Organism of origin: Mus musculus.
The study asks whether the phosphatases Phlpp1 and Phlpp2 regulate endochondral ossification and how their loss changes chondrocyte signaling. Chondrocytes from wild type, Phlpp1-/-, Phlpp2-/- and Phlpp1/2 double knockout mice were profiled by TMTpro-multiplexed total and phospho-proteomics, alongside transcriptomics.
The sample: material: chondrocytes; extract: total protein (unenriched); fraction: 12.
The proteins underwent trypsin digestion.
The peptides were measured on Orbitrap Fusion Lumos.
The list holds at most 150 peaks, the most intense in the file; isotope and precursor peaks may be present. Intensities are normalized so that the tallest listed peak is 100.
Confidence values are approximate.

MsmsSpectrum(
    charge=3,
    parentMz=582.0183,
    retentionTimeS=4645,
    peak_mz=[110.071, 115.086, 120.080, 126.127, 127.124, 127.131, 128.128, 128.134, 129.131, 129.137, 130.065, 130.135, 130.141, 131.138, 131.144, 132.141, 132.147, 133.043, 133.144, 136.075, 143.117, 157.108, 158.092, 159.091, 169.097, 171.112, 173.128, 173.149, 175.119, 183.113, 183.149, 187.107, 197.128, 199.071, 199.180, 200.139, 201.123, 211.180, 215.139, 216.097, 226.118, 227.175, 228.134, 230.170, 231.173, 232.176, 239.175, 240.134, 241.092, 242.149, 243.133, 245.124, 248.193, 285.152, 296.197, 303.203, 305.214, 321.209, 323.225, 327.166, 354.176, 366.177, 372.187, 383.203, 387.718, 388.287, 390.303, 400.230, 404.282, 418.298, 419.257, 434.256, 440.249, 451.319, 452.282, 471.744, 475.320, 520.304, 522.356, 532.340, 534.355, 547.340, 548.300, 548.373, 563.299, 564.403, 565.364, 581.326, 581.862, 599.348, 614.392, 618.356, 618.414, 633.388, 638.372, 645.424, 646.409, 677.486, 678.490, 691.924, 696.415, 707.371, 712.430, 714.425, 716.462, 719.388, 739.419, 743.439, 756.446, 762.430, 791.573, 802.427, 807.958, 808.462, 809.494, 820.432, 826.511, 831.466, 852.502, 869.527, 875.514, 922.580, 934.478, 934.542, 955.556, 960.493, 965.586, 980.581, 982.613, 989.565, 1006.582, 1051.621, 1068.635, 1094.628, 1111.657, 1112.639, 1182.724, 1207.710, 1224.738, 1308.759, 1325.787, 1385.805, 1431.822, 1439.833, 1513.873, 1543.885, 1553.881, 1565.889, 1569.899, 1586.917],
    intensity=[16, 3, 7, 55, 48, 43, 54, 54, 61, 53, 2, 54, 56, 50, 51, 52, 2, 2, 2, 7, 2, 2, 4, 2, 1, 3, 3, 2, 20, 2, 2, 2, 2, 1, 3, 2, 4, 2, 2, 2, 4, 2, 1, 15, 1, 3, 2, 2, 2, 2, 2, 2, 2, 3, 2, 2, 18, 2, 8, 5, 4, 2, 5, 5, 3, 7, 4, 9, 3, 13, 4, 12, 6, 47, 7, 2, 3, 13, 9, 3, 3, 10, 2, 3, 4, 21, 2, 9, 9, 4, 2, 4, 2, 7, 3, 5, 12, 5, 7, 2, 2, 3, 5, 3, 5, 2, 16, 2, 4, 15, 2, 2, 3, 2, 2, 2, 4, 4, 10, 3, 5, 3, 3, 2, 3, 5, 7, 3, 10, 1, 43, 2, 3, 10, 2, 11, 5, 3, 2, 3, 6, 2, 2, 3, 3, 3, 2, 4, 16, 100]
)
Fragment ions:
  175.119 y1 +R
  400.230 y3 +PQ
  756.446 y6 +TVR
  869.527 y7 +I
  982.613 y8 +L
  1111.657 y9 +E
  1224.738 y10 +L
  1325.787 y11 +T
  419.257 b1 +(+304.21)-N
  520.304 b2 +T
  633.388 b3 +L
  762.430 b4 +E
  875.514 b5 +L
  157.108 y1-H2O
  158.092 y1-NH3
  383.203 y3-NH3
  638.372 y5-NH3
  739.419 y6-NH3
  852.502 y7-NH3
  965.586 y8-NH3
  1094.628 y9-NH3
  1207.710 y10-NH3
  1308.759 y11-NH3
  712.430 b10-H2O++
  305.214 cleaved tag
  126.127 tag reporter
  127.124 tag reporter
  127.131 tag reporter
  128.128 tag reporter
  128.134 tag reporter
  129.131 tag reporter
  129.137 tag reporter
  130.135 tag reporter
  130.141 tag reporter
  131.138 tag reporter
  131.144 tag reporter
  132.141 tag reporter
  132.147 tag reporter
  133.144 tag reporter
Possible peptides:
1. (+304.21)-NTLELITVRPQR	99%
Elemental formula: C70[13C]7H135N21[15N]2O22 | Monoisotopic mass: 1743.0328 Da | Precursor error: +0.2 ppm | Share of listed intensity explained: 57% | Bonds covered: 8 of 11 | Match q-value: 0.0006 | From protein: Anillin (Anln, Q8K298) | Stretches of unproven order: T7-R9, P10-Q11